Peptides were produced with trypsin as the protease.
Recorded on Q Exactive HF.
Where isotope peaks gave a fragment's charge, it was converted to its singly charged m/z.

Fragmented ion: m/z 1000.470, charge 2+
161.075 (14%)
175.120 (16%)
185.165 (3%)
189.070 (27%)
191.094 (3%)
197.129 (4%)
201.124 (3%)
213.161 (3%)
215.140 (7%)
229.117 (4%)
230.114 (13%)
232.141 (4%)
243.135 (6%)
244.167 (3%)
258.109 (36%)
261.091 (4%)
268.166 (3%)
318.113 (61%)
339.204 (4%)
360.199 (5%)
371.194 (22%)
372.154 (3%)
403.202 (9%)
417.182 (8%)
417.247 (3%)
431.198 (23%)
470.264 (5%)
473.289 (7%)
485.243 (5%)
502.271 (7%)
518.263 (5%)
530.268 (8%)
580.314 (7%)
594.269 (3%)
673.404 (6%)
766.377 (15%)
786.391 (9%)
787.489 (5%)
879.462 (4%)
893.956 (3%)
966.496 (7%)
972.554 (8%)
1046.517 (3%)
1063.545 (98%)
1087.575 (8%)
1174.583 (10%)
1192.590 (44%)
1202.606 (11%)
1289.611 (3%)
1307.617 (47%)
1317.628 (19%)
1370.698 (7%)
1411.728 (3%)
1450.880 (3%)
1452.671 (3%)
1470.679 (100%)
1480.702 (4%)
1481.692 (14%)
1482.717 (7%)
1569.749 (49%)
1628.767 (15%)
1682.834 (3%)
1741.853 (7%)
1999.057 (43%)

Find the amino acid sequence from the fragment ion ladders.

The neutral mass is 1998.925 Da for the 2+ precursor at m/z 1000.470.

Reading the y ions from the C-terminus, with water plus a proton (19.018) as the start:
y1 175.120: +156.102 = R
y3 417.247: +242.127 = a gap, perhaps E + L/I, or K + N
y4 580.314: +163.067 = Y
y(n) 766.377: +186.063 = a gap, perhaps W, or A + D, or E + G
y(n) 879.462: +113.085 = L/I
y(n) 966.496: +87.034 = S
y(n) 1063.545: +97.049 = P
y(n) 1192.590: +129.045 = E
y(n) 1307.617: +115.027 = D
y(n) 1470.679: +163.062 = Y
y(n) 1569.749: +99.070 = V
y(n) 1682.834: +113.085 = L/I
Delta mass, final y ion to intact peptide (MH+): 317.10 = a stretch that the mass alone does not identify

Here is the b series, read from the N-terminus and starting from a proton (1.007):
b2 189.070: +188.063 = a gap, perhaps G + M, or S + T
b3 318.113: +129.043 = E
b4 431.198: +113.085 = L/I
b5 530.268: +99.070 = V

Combined: <188.063>ELVYDEPSL<186.063>Y<242.127>R. These steps give only the mass of each gap. I and L are not distinguished.

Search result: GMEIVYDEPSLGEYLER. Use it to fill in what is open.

The gap of 188.063 is GM, calculated 188.062.
The gap of 186.063 is GE, calculated 186.064.
The gap of 242.127 is LE, calculated 242.127.
The peptide's calculated mass is 1998.924 Da.

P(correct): 99%
Annotation:
161.08	a2
175.12	y1
185.17	IV-CO internal
189.07	b2
201.12	SL internal
213.16	IV internal
215.14	EI-CO internal
243.14	EI internal
261.09	ME internal
318.11	b3
403.20	a4
417.25	y3
431.20	b4
502.27	a5
530.27	b5
580.31	y4
766.38	y6
879.46	y7
966.50	y8
1046.52	y9-NH3
1063.55	y9
1174.58	y10-H2O
1192.59	y10
1289.61	y11-H2O
1307.62	y11
1452.67	y12-H2O
1470.68	y12
1569.75	y13
1682.83	y14